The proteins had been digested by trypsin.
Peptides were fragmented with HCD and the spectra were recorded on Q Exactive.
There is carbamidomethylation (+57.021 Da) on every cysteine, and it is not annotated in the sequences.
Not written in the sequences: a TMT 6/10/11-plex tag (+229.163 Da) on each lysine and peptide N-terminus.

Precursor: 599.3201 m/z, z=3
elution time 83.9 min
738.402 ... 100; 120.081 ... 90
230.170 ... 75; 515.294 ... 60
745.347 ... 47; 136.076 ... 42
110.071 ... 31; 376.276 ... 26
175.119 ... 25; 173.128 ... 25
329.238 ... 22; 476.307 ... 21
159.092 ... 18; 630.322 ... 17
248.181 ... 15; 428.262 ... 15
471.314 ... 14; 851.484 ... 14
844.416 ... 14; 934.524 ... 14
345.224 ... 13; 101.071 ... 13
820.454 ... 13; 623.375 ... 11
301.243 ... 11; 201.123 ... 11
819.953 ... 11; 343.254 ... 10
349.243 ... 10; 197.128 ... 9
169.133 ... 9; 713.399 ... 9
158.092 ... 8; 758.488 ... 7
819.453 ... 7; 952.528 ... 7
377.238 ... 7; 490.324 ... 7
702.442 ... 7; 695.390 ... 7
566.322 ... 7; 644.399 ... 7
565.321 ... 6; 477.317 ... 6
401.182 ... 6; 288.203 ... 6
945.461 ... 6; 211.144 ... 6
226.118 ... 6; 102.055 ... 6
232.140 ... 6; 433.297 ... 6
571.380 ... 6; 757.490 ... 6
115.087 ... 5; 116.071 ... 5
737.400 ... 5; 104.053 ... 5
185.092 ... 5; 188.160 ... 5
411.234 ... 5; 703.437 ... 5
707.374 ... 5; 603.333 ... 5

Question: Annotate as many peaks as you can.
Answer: 738.402 is b4, 120.081 is F immonium, 230.170 is tag ion, 515.294 is y5, 745.347 is y7, 175.119 is y1, 173.128 is internal TV-CO, 329.238 is b1, 476.307 is b2, 630.322 is y6, 428.262 is y4, 851.484 is b5, 844.416 is y8, 934.524 is b6-H2O, 623.375 is b3, 301.243 is a1, 201.123 is internal TV, 197.128 is internal PV, 169.133 is internal PV-CO, 158.092 is y1-NH3, 952.528 is b6, 945.461 is y9, 232.140 is y2, 185.092 is internal SP, 411.234 is y4-NH3

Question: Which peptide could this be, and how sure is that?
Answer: VFFDITVN[+0.9840]DSPVGR
Probability correct: 99%

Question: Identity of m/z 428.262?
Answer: Ion: y4. m/z: 428.262. Corresponds to the last 4 residues (PVGR), charge 1+.

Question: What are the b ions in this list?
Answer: b1, b2, b3, b4, b5 and b6.

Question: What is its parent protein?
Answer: Peptidyl-prolyl cis-trans isomerase (ppiaa, I3IW09), residues 6 to 19.